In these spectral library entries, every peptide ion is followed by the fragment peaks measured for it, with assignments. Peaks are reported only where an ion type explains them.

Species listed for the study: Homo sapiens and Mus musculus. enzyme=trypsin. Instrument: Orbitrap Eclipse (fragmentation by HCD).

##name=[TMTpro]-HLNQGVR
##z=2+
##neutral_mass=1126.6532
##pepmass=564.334
m/z,相対強度,帰属
158.09,30.27,y(1)-NH3
175.12,100.00,y(1)
257.16,14.68,y(2)-NH3
300.13,11.10,internal NQG
305.21,49.02,whole tag
314.18,15.60,y(3)-NH3
331.21,26.77,y(3)
399.23,30.64,b(4)^2
414.28,44.57,a(1)
419.23,21.29,b(5)-NH3^2
427.74,46.60,b(5)^2
442.27,98.30,b(1)
459.27,31.45,y(4)
527.36,11.17,a(2)
555.36,36.68,b(2)
556.28,39.33,y(5)-NH3
573.31,41.88,y(5)
669.40,25.95,b(3)
686.39,66.30,y(6)
854.48,18.52,b(5)
Confidence in the match: 99%

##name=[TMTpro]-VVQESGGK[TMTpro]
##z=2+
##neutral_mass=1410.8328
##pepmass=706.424
m/z,相対強度,帰属
305.21,98.09,whole tag
376.29,39.79,a(1)
404.28,65.62,b(1)
451.32,100.00,y(1)
503.35,16.81,b(2)
508.34,11.66,y(2)
565.36,14.02,y(3)
631.41,11.93,b(3)
652.39,26.62,y(4)
781.44,11.32,y(5)
1008.57,9.01,y(7)
Confidence in the match: 99%

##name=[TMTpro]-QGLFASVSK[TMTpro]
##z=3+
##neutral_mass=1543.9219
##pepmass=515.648
m/z,相対強度,帰属
120.08,61.04,imm F
159.11,11.67,internal SV-CO
187.11,2.35,internal SV
191.12,3.03,internal FA-CO
219.11,2.18,internal FA
305.21,12.61,whole tag
405.28,3.16,a(1)
433.27,17.58,b(1)
451.32,32.86,y(1)
490.29,60.21,b(2)
538.35,75.63,y(2)
575.38,28.74,a(3)
603.38,100.00,b(3)
637.42,7.97,y(3)
722.45,6.74,a(4)
724.45,9.61,y(4)
750.45,32.13,b(4)
795.49,2.29,y(5)
821.48,8.04,b(5)
890.50,21.06,b(6)-H2O
908.52,4.81,b(6)
Confidence in the match: 99%